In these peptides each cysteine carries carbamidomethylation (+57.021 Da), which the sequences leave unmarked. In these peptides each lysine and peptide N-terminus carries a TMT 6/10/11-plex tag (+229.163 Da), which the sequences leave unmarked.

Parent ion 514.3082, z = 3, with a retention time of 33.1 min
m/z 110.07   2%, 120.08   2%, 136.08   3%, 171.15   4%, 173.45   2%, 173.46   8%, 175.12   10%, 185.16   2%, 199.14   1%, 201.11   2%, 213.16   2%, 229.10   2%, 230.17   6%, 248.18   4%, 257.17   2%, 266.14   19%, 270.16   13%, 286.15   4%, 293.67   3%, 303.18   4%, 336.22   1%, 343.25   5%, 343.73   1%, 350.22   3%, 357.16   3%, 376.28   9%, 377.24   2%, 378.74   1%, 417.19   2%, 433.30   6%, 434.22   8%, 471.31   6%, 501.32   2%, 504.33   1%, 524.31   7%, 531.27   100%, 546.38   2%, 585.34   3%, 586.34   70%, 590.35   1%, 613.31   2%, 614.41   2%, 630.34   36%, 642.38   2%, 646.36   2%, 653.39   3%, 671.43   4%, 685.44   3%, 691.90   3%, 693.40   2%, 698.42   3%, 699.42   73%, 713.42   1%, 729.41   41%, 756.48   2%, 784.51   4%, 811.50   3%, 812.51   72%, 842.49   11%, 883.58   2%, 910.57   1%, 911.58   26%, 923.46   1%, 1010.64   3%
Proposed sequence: LQDLLVVPMQR
Confidence: 99%
Molecular formula: C66[13C]4H122N17[15N]O18S
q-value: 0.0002
Protein match: Guanine nucleotide exchange factor VAV2 (VAV2, P52735)
Species: Homo sapiens
Residues the ladder does not order: none
Fragment matches: y4 531.27; b4 699.42; b5 812.51; b3 586.34; y6 729.41; y5 630.34; b6 911.58; y4 2+ 266.14; y7 842.49; y1 175.12; y3 434.22; cleaved tag 230.17; b2 471.31; b1 343.25; a5 784.51; y2 303.18; y2-NH3 286.15; int VV-CO 171.15; a4 671.43; int PMQ 357.16; b7 1010.64; int LV 213.16; int PM 229.10; y5-NH3 613.31; int PM-CO 201.11; a6 883.58; int LV-CO 185.16; y3-NH3 417.19; int VV 199.14

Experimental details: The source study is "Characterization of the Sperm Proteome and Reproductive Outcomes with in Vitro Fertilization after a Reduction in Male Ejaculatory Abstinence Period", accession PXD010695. Sample organism: Homo sapiens. The sample: material: sperm from semen; clinical group: normal. Proteins were subjected to digestion with trypsin. MS2 spectra: HCD, acquired on Orbitrap Fusion.